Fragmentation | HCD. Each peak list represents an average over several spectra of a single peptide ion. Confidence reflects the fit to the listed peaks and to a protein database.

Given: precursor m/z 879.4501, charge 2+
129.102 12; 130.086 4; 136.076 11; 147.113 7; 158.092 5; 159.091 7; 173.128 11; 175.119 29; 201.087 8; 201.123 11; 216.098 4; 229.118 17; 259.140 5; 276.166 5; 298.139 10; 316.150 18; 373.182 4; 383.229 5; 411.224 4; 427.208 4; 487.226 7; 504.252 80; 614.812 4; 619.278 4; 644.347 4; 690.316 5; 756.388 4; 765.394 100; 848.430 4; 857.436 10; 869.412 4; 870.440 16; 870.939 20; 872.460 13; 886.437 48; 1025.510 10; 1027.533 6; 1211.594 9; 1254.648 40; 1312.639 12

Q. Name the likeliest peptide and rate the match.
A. LDSITWRPVADNNTR (prob. 99%)

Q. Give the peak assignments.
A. 175.119 = y1, 276.166 = y2, 504.252 = y4, 619.278 = y5, 690.316 = y6, 886.437 = y8, 614.812 = y10^2, 765.394 = y13^2, 229.118 = b2, 316.150 = b3, 872.460 = b7, 1254.648 = b11, 158.092 = y1-NH3, 259.140 = y2-NH3, 373.182 = y3-NH3, 487.226 = y4-NH3, 869.412 = y8-NH3, 1025.510 = y9-NH3, 1211.594 = y10-NH3, 1312.639 = y11-NH3, 756.388 = y13-H2O^2, 298.139 = b3-H2O, 411.224 = b4-H2O, 201.123 = a2, 870.440 = p-H2O^2, 870.939 = p-NH3^2, 216.098 = internal NT, 159.091 = imm. W

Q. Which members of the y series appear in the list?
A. y1, y2, y4, y5, y6, y8, y10 and y13.

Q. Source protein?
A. Glutathione-binding protein GsiB (gsiB, P75797), residues 215 to 229.

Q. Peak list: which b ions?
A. b2, b3, b7 and b11.

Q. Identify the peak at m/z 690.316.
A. The ion y6 accounts for m/z 690.316: the last 6 residues (ADNNTR), charge 1+.